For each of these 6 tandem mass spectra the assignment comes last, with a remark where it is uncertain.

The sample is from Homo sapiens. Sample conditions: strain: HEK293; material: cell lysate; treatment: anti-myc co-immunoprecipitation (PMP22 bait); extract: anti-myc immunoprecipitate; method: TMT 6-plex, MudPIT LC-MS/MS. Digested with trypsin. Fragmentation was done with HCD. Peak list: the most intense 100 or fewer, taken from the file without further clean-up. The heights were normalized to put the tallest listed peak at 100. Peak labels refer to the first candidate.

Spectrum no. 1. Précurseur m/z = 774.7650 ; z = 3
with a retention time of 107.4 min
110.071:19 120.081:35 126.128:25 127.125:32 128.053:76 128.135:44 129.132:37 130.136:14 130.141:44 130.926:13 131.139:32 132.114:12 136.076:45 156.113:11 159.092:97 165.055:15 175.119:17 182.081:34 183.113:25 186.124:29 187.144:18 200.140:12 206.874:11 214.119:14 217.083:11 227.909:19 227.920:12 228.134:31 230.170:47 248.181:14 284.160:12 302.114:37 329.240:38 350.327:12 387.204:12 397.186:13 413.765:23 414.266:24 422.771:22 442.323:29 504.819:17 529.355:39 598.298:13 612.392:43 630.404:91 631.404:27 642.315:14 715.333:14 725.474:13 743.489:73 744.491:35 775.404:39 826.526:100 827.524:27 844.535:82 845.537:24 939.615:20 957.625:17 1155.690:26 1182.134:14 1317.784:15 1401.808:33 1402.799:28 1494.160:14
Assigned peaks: reporter 126.128, reporter 127.125, reporter 128.135, reporter 129.132, reporter 130.136, reporter 130.141, reporter 131.139, imm Y 136.076, imm W 159.092, y1 182.081, NV-CO internal 186.124, LN-CO internal 200.140, NV internal 214.119, SE internal 217.083, LN internal 228.134, whole tag 230.170, DW internal 302.114, b1 329.240, b2 442.323, b3 529.355, b4-H2O 612.392, b4 630.404, b4 isotope 631.404, b5-H2O 725.474, b5 743.489, b5 isotope 744.491, b6-H2O 826.526, b6-H2O isotope 827.524, b6 844.535, b6 isotope 845.537, b7-H2O 939.615, b7 957.625, b9-H2O 1155.690, b11 1401.808, b11 isotope 1402.799
First choice: [TMT6plex]-VISTLTISEIDWLNLNVY
Match confidence: 99%
Not ruled out: none close
Measured neutral mass: 2321.273 Da

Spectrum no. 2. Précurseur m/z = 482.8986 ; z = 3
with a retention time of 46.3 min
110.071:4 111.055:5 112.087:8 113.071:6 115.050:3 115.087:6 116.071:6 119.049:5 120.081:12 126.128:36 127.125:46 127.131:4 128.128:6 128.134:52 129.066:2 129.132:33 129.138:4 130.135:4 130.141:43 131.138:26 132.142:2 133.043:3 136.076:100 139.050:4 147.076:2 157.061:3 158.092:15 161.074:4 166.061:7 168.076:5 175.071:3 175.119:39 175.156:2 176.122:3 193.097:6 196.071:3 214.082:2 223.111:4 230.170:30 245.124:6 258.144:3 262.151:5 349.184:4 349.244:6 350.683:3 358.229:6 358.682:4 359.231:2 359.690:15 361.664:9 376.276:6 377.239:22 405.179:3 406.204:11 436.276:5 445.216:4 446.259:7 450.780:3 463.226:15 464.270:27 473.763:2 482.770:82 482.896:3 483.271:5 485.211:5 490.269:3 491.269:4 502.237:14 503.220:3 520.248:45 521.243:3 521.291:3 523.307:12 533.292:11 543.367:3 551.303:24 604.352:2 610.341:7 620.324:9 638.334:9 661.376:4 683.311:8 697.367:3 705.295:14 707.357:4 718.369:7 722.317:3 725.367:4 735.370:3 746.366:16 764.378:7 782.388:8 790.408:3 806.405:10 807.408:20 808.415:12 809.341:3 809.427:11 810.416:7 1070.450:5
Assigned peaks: no assignments
First choice: no peptide assigned
Measured neutral mass: 1445.674 Da

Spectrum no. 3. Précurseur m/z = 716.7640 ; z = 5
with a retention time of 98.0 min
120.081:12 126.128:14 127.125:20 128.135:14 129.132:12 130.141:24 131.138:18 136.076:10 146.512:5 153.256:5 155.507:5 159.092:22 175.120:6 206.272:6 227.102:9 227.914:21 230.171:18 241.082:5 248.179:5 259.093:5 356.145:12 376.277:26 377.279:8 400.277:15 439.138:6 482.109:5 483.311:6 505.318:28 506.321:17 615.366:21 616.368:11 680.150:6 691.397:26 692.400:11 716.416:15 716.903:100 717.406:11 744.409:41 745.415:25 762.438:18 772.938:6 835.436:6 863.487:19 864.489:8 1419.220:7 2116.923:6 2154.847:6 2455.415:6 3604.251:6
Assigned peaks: reporter 126.128, reporter 127.125, reporter 128.135, reporter 129.132, reporter 130.141, reporter 131.138, imm W 159.092, EP internal 227.102, whole tag 230.171, EE-H2O internal 241.082, EE internal 259.093, EPE internal 356.145, y1 376.277, y1 isotope 377.279, b2 400.277, b3-H2O 483.311, y2 505.318, y2 isotope 506.321, b4 615.366, b4 isotope 616.368, y3 691.397, y3 isotope 692.400, a5 716.416, b5 744.409, b5 isotope 745.415, y4 762.438, y5 863.487, y5 isotope 864.489
First choice: [TMT6plex]-AVTNEPEEEELATLSEEEIAMAVTAWEK[TMT6plex] via the M+2 peak
Match confidence: 90%
Not ruled out: none close
Organism: Homo sapiens; Measured neutral mass: 3578.784 Da (M+2 peak)

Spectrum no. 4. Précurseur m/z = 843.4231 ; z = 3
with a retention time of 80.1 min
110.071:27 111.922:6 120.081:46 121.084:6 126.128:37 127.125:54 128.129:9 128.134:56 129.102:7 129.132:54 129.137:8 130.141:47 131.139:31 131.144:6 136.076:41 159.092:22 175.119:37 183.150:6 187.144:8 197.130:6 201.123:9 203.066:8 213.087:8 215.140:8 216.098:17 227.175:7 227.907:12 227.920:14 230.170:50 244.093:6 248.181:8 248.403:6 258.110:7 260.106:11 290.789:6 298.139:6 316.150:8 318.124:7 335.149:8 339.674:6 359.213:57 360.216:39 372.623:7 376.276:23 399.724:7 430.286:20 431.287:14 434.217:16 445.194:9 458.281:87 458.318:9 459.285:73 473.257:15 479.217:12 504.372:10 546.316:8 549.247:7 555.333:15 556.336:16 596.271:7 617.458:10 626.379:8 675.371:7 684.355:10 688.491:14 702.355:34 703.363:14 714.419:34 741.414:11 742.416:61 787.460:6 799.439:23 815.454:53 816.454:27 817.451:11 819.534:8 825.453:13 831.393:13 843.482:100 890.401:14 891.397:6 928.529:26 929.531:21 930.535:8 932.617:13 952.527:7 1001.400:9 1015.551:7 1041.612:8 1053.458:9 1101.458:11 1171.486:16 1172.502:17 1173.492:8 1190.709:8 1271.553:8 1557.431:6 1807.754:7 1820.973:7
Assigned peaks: reporter 126.128, reporter 127.125, reporter 128.129, reporter 128.134, reporter 129.132, reporter 129.137, reporter 130.141, reporter 131.139, reporter 131.144, y1 175.119, whole tag 230.170, y2-NH3 318.124, y2 335.149, y3 434.217, b3 473.257, y4 549.247, b5-H2O 684.355, b5 702.355, b5 isotope 703.363, b6 815.454, b6 isotope 816.454, b6 2nd isotope 817.451, b7 928.529, b7 isotope 929.531, b7 2nd isotope 930.535, b8 1041.612, y10 1171.486
First choice: [TMT6plex]-AGDQTLLISQVATSTMMDVC[Carbamidomethyl]R via the M+2 peak
Match confidence: 95%
Not ruled out: none close
Organism: Homo sapiens; Measured neutral mass: 2527.247 Da (M+2 peak)

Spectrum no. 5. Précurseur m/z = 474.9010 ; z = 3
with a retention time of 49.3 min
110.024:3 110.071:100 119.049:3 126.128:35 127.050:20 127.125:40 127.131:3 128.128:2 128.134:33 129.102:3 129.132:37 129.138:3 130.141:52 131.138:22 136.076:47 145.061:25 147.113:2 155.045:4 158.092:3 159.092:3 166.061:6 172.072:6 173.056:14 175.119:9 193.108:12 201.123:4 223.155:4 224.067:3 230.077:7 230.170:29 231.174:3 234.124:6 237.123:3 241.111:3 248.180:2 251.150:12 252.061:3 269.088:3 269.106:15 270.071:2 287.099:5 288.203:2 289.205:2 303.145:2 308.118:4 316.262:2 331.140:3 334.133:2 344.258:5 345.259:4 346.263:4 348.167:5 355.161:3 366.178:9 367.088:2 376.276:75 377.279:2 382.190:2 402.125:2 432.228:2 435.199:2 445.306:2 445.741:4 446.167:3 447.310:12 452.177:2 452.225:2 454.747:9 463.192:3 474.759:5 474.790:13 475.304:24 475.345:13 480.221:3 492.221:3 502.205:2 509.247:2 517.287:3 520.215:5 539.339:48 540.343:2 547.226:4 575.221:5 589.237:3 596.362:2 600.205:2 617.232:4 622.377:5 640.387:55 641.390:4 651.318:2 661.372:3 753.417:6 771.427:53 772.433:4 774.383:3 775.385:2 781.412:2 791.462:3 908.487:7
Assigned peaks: imm H 110.071, reporter 126.128, reporter 127.125, reporter 127.131, reporter 128.128, reporter 128.134, reporter 129.132, reporter 129.138, reporter 130.141, reporter 131.138, imm Y 136.076, a2 145.061, b2-H2O 155.045, GN internal 172.072, b2 173.056, LH-CO internal 223.155, ND internal 230.077, whole tag 230.170, whole tag isotope 231.174, HM-CO internal 241.111, LH internal 251.150, b3-H2O 269.088, HM internal 269.106, b3-NH3 270.071, b3 287.099, DLH internal 366.178, y1 376.276, y1 isotope 377.279, LHM internal 382.190, b4 402.125, y5-H2O++ 445.741, y5++ 454.747, NDLH internal 480.221, y2 539.339, y2 isotope 540.343, y3-H2O 622.377, y3 640.387, y3 isotope 641.390, y4-H2O 753.417, y4 771.427, y4 isotope 772.433, y5 908.487
First choice: DGNDLHMTYK[TMT6plex]
Match confidence: 99%
Not ruled out: none close
Organism: Homo sapiens; Measured neutral mass: 1421.681 Da

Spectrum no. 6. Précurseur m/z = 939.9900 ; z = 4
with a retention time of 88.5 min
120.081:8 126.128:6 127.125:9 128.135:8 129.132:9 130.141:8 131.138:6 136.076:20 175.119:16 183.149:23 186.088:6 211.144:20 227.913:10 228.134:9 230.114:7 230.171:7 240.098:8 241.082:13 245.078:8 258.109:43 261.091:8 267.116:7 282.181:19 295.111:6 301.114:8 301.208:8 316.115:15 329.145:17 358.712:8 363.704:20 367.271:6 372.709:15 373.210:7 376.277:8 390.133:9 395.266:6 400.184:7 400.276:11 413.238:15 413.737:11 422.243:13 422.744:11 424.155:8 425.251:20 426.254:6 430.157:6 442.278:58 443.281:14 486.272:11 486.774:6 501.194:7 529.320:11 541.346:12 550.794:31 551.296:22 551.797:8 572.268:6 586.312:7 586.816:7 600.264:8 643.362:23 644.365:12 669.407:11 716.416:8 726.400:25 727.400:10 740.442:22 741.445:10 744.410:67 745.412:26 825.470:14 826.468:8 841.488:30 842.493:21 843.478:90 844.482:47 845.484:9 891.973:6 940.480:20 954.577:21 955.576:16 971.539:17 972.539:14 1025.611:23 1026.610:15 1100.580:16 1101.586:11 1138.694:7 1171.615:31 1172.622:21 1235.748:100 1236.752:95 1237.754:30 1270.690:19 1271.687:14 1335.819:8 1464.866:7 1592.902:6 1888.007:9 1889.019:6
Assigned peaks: reporter 126.128, reporter 127.125, reporter 128.135, reporter 129.132, reporter 130.141, reporter 131.138, imm Y 136.076, y1 175.119, PL-CO internal 183.149, GQ internal 186.088, PL internal 211.144, VQ internal 228.134, QE-CO internal 230.114, whole tag 230.171, QE-H2O internal 240.098, DE internal 245.078, QE internal 258.109, ME internal 261.091, YM-CO internal 267.116, PLA internal 282.181, YM internal 295.111, GQD internal 301.114, b1 301.208, DEA internal 316.115, QEA internal 329.145, MEE internal 390.133, PLAL internal 395.266, VGQD internal 400.184, b2 400.276, YME internal 424.155, y4-NH3 425.251, y4-NH3 isotope 426.254, GQDE internal 430.157, y4 442.278, y4 isotope 443.281, b3 529.320, y5 541.346, b4 643.362, b4 isotope 644.365, y6 669.407, a5 716.416, b5-H2O 726.400, b5-H2O isotope 727.400, y7 740.442, y7 isotope 741.445, b5 744.410, b5 isotope 745.412, b6-H2O 825.470, b6-H2O isotope 826.468, y8 841.488, y8 isotope 842.493, b6 843.478, b6 isotope 844.482, b6 2nd isotope 845.484, y9 954.577, y9 isotope 955.576, b7 971.539, b7 isotope 972.539, y10 1025.611, y10 isotope 1026.610, b8 1100.580, b8 isotope 1101.586, y11 1138.694, b9 1171.615, b9 isotope 1172.622, y12 1235.748, y12 isotope 1236.752, y12 2nd isotope 1237.754, b10 1270.690, b10 isotope 1271.687, y15 1592.902
First choice: [TMT6plex]-AVENTVQEAVGQDEAVYMEEVPLALTAQVPGLR via the M+1 peak
Match confidence: 99%
Not ruled out: none close
Organism: Homo sapiens; Measured neutral mass: 3755.931 Da (M+1 peak)